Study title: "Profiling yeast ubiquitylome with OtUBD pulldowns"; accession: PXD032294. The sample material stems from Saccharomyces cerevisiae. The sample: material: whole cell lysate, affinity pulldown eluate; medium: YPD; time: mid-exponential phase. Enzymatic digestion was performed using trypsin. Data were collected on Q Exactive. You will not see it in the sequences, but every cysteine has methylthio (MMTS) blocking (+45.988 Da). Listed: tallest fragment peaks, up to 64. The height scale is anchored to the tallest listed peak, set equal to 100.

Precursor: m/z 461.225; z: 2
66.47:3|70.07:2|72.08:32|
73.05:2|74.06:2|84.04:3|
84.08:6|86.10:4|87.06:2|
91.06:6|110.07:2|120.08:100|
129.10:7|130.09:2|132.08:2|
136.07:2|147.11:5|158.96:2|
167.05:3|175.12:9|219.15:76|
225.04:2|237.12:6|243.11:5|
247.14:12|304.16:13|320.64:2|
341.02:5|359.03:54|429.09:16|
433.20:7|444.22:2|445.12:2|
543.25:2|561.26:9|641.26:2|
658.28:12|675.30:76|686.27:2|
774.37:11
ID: FVNQEER
Chance of being right: 0.99
Not ruled out: none in contention
Modifications: none | Molecular formula: C39H60N12O14 | Calculated monoisotopic mass: 920.4352 Da | Share of listed intensity explained: 73% | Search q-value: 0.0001 | Species: Saccharomyces cerevisiae | Measured neutral mass: 920.435 Da
Fragment matches:
66.47:3 none|70.07:2 none|72.08:32 imm. V|
73.05:2 none|74.06:2 none|84.04:3 imm. E-18|
84.08:6 none|86.10:4 none|87.06:2 imm. N|
91.06:6 none|110.07:2 none|120.08:100 imm. F|
129.10:7 none|130.09:2 none|132.08:2 none|
136.07:2 none|147.11:5 none|158.96:2 none|
167.05:3 none|175.12:9 y1|219.15:76 a2|
225.04:2 none|237.12:6 none|243.11:5 int NQ|
247.14:12 b2|304.16:13 y2|320.64:2 none|
341.02:5 none|359.03:54 none|429.09:16 none|
433.20:7 y3|444.22:2 none|445.12:2 none|
543.25:2 y4-18|561.26:9 y4|641.26:2 none|
658.28:12 y5-17|675.30:76 y5|686.27:2 none|
774.37:11 y6